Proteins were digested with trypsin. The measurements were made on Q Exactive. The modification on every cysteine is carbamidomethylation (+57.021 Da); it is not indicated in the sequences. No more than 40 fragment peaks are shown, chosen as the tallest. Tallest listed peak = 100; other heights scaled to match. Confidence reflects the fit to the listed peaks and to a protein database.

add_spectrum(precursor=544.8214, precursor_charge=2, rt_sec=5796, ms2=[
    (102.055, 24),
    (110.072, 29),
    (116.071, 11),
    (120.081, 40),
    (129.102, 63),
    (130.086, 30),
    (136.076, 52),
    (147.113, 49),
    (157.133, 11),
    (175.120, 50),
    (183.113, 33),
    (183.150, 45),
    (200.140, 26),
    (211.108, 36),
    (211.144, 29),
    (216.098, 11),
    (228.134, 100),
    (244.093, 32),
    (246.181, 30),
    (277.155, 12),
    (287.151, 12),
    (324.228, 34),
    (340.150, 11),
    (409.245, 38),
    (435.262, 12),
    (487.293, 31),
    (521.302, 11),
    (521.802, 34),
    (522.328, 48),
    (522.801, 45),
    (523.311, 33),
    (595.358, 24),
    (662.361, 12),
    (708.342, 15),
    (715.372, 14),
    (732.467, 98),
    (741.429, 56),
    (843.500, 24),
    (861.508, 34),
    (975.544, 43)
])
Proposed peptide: INEPILYVK
Estimated confidence: very strong
Not ruled out: nothing close
Backbone bonds with an ion: 7 of 8 | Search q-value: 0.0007 | Measured neutral mass: 1087.628 Da | Residues the ladder does not order: P4-I5
Fragment ions:
147.113 y1
246.181 y2
409.245 y3
522.328 y4
732.467 y6
861.508 y7
975.544 y8
228.134 b2
129.102 y1-H2O
130.086 y1-NH3
843.500 y7-H2O
211.108 b2-NH3
340.150 b3-NH3
200.140 a2
183.150 PI-CO internal
211.144 PI internal
216.098 NE-CO internal
244.093 NE internal
277.155 LY internal
324.228 PIL internal
487.293 PILY internal
102.055 imm E
136.076 imm Y